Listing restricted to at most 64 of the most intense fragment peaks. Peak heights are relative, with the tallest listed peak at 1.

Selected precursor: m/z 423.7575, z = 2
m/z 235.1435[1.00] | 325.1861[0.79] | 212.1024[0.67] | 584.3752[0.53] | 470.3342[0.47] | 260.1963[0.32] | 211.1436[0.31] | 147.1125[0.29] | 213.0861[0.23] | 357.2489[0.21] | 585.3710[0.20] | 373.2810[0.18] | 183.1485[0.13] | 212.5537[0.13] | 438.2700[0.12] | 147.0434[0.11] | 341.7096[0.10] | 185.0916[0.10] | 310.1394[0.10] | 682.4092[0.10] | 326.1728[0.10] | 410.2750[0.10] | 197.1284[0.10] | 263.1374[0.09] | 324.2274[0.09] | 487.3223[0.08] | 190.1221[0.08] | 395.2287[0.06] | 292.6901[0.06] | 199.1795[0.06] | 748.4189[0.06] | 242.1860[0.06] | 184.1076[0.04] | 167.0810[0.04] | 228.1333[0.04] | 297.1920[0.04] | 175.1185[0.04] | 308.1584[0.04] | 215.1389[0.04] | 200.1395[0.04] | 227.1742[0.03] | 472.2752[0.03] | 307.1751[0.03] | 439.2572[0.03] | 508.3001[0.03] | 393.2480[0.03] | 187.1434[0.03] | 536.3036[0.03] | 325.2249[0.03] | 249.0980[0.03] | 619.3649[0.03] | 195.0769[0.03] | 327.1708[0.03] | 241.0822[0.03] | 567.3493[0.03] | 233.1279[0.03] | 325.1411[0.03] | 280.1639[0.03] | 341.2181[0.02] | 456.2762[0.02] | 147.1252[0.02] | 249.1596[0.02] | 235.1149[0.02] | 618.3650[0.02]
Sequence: YVPNLLK
Reliability: probable
Theoretical neutral mass: 845.5011 Da | Protein: Probable E3 ubiquitin-protein ligase HERC4 (HERC4, Q5GLZ8) | Organism: Homo sapiens
Annotated peaks:
m/z 235.1435[1.00] (a2) | 325.1861[0.79] (internal PNL) | 212.1024[0.67] (?) | 584.3752[0.53] (y5) | 470.3342[0.47] (?) | 260.1963[0.32] (y2) | 211.1436[0.31] (?) | 147.1125[0.29] (y1) | 213.0861[0.23] (?) | 357.2489[0.21] (?) | 585.3710[0.20] (?) | 373.2810[0.18] (y3) | 183.1485[0.13] (?) | 212.5537[0.13] (?) | 438.2700[0.12] (internal PNLL) | 147.0434[0.11] (?) | 341.7096[0.10] (?) | 185.0916[0.10] (?) | 310.1394[0.10] (?) | 682.4092[0.10] (?) | 326.1728[0.10] (?) | 410.2750[0.10] (?) | 197.1284[0.10] (?) | 263.1374[0.09] (b2) | 324.2274[0.09] (?) | 487.3223[0.08] (y4) | 190.1221[0.08] (?) | 395.2287[0.06] (?) | 292.6901[0.06] (y5(2+)) | 199.1795[0.06] (?) | 748.4189[0.06] (?) | 242.1860[0.06] (y2-H2O) | 184.1076[0.04] (?) | 167.0810[0.04] (?) | 228.1333[0.04] (?) | 297.1920[0.04] (?) | 175.1185[0.04] (?) | 308.1584[0.04] (?) | 215.1389[0.04] (?) | 200.1395[0.04] (?) | 227.1742[0.03] (?) | 472.2752[0.03] (?) | 307.1751[0.03] (?) | 439.2572[0.03] (?) | 508.3001[0.03] (?) | 393.2480[0.03] (?) | 187.1434[0.03] (?) | 536.3036[0.03] (?) | 325.2249[0.03] (?) | 249.0980[0.03] (?) | 619.3649[0.03] (?) | 195.0769[0.03] (?) | 327.1708[0.03] (?) | 241.0822[0.03] (?) | 567.3493[0.03] (y5-NH3) | 233.1279[0.03] (?) | 325.1411[0.03] (?) | 280.1639[0.03] (?) | 341.2181[0.02] (internal NLL) | 456.2762[0.02] (?) | 147.1252[0.02] (?) | 249.1596[0.02] (?) | 235.1149[0.02] (?) | 618.3650[0.02] (?)

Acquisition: The specimen is from Homo sapiens. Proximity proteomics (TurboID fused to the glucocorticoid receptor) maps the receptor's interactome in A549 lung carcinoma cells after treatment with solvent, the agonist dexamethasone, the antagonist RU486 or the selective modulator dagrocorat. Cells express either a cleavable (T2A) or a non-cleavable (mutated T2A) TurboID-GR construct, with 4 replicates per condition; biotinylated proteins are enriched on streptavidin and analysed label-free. Recorded for this sample: strain: A549; material: cells; extract: streptavidin pull-down of biotinylated proteins. Digestion enzyme: trypsin. MS instrument: Q Exactive HF | fragmentation: HCD.